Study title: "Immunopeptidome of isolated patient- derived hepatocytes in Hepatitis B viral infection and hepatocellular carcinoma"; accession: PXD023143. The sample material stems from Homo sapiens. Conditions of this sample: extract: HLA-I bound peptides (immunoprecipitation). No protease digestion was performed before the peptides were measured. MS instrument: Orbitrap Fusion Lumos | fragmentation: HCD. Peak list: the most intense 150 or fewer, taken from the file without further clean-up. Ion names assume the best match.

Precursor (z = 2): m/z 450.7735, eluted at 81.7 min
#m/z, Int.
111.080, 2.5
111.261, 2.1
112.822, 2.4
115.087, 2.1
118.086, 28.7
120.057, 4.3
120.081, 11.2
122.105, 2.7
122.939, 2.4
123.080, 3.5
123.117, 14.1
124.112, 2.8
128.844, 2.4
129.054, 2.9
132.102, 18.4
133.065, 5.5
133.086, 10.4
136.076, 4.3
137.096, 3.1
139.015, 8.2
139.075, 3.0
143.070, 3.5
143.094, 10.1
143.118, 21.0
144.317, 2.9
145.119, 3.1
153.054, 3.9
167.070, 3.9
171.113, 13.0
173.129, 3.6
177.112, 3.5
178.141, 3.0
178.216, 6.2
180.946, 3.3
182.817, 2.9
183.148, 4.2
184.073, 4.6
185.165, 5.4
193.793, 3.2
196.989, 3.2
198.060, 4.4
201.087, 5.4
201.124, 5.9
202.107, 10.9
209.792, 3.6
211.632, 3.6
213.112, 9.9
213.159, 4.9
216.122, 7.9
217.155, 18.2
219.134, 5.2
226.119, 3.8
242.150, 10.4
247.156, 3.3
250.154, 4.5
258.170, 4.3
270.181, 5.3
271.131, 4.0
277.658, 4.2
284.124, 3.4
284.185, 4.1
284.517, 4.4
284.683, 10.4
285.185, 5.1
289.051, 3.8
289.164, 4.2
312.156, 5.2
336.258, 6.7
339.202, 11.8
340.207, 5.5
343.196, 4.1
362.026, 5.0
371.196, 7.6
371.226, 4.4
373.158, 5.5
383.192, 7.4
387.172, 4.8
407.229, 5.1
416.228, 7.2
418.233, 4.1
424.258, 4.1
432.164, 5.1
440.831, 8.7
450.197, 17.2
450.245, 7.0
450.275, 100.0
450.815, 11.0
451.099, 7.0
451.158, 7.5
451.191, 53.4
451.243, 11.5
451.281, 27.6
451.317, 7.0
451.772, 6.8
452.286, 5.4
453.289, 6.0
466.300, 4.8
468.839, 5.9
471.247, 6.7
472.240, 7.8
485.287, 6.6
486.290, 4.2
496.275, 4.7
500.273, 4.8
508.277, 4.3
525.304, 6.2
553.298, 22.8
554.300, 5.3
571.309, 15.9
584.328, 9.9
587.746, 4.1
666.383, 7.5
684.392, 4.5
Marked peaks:
ion	m/z
y1	118.09
b6-H2O	553.30
a2	143.12
y2	217.16
b6	571.31
b2	171.11
b3	242.15
b5	472.24
b4	371.20
b7-H2O	666.38
b6-H2O isotope	554.30
b7	684.39
a4	343.20
Top candidate: GLAETVLVV (0.98)
Modifications: none
Calculated monoisotopic mass: 899.5328 Da
Share of listed intensity explained: 19%
Bond coverage: 7 of 8
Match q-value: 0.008
Source protein: Amine oxidase [copper-containing] 3 (AOC3, Q16853)
Protein positions: 454-462
Taxon: Homo sapiens
Precursor neutral mass: 899.532 Da
Order not shown by the fragments: G1-L2